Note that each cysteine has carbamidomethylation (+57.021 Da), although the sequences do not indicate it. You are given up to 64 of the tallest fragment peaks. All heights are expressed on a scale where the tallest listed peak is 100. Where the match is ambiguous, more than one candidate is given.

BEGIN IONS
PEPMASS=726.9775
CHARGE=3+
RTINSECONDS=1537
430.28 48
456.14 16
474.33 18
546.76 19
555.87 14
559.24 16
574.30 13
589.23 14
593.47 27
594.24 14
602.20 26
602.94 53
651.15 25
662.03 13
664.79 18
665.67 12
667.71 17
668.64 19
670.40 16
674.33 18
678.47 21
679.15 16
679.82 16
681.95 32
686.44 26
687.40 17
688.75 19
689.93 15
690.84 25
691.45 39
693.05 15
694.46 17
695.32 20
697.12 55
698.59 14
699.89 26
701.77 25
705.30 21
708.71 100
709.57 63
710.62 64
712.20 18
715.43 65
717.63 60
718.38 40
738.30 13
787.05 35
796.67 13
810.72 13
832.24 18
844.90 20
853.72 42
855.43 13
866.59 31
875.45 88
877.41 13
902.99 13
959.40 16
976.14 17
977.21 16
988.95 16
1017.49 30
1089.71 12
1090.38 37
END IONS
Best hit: DSN[Deamidated]GVDSSNVLCNEQEPDAK, 0.90
Elemental formula: C85H135N25O40S | Precursor mass error: +4.0 ppm | Share of listed intensity explained: 28% | Cleavages seen: 10 of 19 | Taxon: Eubacterium limosum | Precursor neutral mass: 2177.911 Da
Marked peaks: y4 = 430.28 | y5 = 559.24 | y9 = 1090.38 | y10 2+ = 602.20 | y12 2+ = 708.71 | y15 2+ = 853.72 | y16 2+ = 902.99 | y18 2+ = 988.95 | b5 = 474.33 | b6 = 589.23 | b9 = 877.41 | b16 2+ = 875.45 | b5-H2O = 456.14 | b16-H2O 2+ = 866.59

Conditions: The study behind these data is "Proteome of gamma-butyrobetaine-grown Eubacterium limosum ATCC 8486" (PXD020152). The sample analysed here came from Eubacterium limosum. Cells lysed (RIPA, urea/thiourea), TCA precipitated, reduced, alkylated, trypsin digested; online 2D LC (high-pH C18 in 8 fractions, then low-pH C18) on Orbitrap Fusion, data-dependent MS/MS. Sample conditions: strain: ATCC 8486; genome: CP019962.1; material: cells; treatment: gamma-butyrobetaine as growth substrate; dose: 50 mM; medium: defined anaerobic low salt medium. Proteins were subjected to digestion with trypsin. Acquired on Orbitrap Fusion. Fragment tolerance: 0.5 m/z.